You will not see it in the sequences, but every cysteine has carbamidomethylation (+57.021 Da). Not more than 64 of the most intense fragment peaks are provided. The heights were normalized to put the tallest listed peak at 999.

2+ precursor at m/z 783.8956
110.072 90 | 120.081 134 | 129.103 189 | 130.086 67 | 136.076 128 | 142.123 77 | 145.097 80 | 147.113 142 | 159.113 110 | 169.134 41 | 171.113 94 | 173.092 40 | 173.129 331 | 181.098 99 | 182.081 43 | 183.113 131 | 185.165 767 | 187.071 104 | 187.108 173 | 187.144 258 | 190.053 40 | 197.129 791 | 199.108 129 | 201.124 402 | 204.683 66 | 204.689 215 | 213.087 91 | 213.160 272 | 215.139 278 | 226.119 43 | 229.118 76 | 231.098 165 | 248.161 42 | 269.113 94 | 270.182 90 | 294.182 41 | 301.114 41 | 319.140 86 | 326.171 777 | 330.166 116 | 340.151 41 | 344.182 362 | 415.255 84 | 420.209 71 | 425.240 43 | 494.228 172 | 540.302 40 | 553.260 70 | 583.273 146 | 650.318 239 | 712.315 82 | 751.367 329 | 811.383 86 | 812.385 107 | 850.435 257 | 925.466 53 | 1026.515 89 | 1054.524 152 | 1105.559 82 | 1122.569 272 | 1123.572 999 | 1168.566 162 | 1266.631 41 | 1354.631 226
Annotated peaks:
120.08 → imm(F)
129.10 → y1-H2O
130.09 → y1-NH3
147.11 → y1
185.17 → a2
213.16 → b2
248.16 → y2
270.18 → b3
301.11 → internal GEN
319.14 → internal NGF
494.23 → y4
553.26 → b6-NH3
650.32 → y6
751.37 → y7
850.44 → y8
1054.52 → y10
1168.57 → y11
1354.63 → y13
Rank 1: LVGENGFVTGVDMTK
Probability correct: 99%
Modified residues: none | Elemental formula: C68H111N17O23S | Calculated mass: 1565.7759 Da | Explained intensity: 31% | Cleavages seen: 10 of 14 | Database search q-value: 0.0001 | Stretches of unproven order: L1-V2, G6-F7, G10-V11, D12-M13
Likely co-fragmented peptide: LTEVPTIVEYGTDK, charge 2, m/z 782.91; its peaks: b2 215.14, b3 344.18, y4 420.21, b5 540.30, y5 583.27, y6 712.32, y7 811.38, y10 1122.57

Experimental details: Enzyme used for proteolysis: trypsin. Note that the instrument was Q Exactive.